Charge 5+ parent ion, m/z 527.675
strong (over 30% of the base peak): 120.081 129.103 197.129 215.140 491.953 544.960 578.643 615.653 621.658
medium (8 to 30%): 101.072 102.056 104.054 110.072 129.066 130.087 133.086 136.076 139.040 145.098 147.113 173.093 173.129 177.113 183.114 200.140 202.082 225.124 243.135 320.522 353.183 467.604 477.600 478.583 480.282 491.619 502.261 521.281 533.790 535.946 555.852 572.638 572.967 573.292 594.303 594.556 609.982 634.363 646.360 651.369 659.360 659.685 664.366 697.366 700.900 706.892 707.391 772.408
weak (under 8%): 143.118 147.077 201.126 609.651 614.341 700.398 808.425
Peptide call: EIQSSNLETAMSVIGDRRSREQK [probable, 90%]
Monoisotopic mass: 2633.3191 Da
Protein match: Huntingtin-interacting protein K (HYPK, Q9NX55)
Residues: 46-68
Neutral mass: 2633.339 Da
Explained peaks: Q immonium = 101.072, a1+ = 102.056, M immonium = 104.054, y1-H2O+ = 129.103, y1-NH3+ = 130.087, int(TA-CO) = 145.098, y1+ = 147.113, int(TA) = 173.093, int(SN) = 202.082, a2+ = 215.140, b2-H2O+ = 225.124, b2+ = 243.135, y7+++ = 320.522, b3-H2O+ = 353.183, y12+++ = 477.600, y7++ = 480.282, y13+++ = 521.281, y14+++ = 544.960, y15+++ = 578.643, y16+++ = 621.658, y18+++ = 697.366, y12-H2O++ = 706.892, y12-H2O++ isotope = 707.391, y13-H2O++ = 772.408, y14-NH3++ = 808.425

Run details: The material is from Homo sapiens. Experimental condition: material: colorectal tissue, microdissected cells (FFPE); clinical group: cancer. Protease for the digest: trypsin. Precursors were fragmented using HCD.